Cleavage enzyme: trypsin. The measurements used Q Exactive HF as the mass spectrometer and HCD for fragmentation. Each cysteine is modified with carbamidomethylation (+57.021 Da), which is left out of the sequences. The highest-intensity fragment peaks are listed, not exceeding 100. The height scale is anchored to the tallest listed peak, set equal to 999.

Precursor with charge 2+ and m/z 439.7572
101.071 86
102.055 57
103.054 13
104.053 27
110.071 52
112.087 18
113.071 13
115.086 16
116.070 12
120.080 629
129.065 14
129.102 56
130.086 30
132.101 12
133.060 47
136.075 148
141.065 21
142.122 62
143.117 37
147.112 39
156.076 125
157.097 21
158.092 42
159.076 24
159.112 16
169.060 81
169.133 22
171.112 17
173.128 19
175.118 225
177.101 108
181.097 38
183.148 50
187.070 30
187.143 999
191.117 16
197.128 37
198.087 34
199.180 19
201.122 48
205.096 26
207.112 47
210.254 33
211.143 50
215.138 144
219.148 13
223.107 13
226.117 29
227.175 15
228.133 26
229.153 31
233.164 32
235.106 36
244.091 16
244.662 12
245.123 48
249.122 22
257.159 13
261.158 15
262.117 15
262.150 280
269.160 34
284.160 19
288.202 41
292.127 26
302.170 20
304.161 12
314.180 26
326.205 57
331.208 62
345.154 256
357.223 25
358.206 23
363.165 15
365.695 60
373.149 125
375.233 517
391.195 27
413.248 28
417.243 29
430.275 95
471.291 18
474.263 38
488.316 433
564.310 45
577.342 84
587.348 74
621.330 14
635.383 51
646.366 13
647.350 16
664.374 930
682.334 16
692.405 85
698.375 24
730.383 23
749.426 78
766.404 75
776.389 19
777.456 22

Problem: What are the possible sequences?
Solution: TISFVGVR
ID confidence: 99%

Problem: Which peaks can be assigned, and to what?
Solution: a(2) 187.143; y(6) 664.374; F immonium 120.080; y(1) 175.118; b(2) 215.138; y(4) 430.275; y(5) 577.342; y(3) 331.208; int. VG-CO 129.102; int. IS 201.122; int. SF-CO 207.112; y(1)-NH3 158.092; b(2)-H2O 197.128; int. SF 235.106; y(4)-NH3 413.248; int. SFVG 391.195; y(3)-NH3 314.180; y(7) 777.456; int. VG 157.097; b(3) 302.170; int. IS-CO 173.128; b(3)-H2O 284.160; R-NH3 immonium 112.087; y(6)-NH3 647.350; y(6)-H2O 646.366; y(2)-NH3 257.159

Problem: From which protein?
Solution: Metalloendopeptidase (LOC116293897, A0A6P8HLH9, Actinia tenebrosa), residues 409 to 416.

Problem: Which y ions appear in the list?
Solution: y1, y3, y4, y5, y6 and y7.

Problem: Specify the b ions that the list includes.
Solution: b2 and b3.

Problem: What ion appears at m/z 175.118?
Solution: The m/z 175.118 peak is y(1), meaning the last residue (R), charge 1+.